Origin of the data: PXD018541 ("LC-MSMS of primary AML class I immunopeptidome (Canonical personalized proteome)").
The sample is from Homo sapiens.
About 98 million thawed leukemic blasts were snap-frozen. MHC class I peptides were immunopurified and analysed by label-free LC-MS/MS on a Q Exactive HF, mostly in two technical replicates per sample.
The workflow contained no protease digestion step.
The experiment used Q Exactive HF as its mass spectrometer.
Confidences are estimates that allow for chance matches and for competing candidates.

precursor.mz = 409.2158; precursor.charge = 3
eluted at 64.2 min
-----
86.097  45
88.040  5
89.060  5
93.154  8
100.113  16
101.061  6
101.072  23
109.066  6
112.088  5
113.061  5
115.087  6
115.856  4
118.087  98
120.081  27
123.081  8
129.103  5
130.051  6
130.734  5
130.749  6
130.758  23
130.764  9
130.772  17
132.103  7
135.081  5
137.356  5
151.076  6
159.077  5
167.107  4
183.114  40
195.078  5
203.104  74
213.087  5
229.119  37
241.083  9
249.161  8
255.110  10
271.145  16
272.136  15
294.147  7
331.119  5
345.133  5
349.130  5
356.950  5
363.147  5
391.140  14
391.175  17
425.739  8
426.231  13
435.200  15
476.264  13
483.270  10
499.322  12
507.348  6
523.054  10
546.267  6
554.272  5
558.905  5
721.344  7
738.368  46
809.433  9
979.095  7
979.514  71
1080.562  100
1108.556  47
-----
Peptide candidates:
1) DRYFRIQEV (prob. 99%)
Formula: C55H84N16O16; Monoisotopic mass: 1224.6251 Da; Matched intensity: 55%; Bonds covered: 6 of 8; From protein: Large ribosomal subunit protein bL20m (MRPL20, Q9BYC9); Neutral mass: 1224.626 Da; Residues whose order the peaks leave open: D1-R2, F4-R5
Annotated peaks: y(1) +V (118.087), b(2) +DR (272.136), b(3) +Y (435.200), b(5) +FR (738.368), b(6)^2 +I (426.231), b(7) +Q (979.514), b(8) +E (1108.556), y(2)-H2O (229.119), b(2)-NH3 (255.110), b(5)-NH3 (721.344), b(8)-NH3^2 (546.267), a(1) (88.040), a(8) (1080.562), L/I immonium (86.097), Q immonium (101.072), R-NH3 immonium (112.088), F immonium (120.081)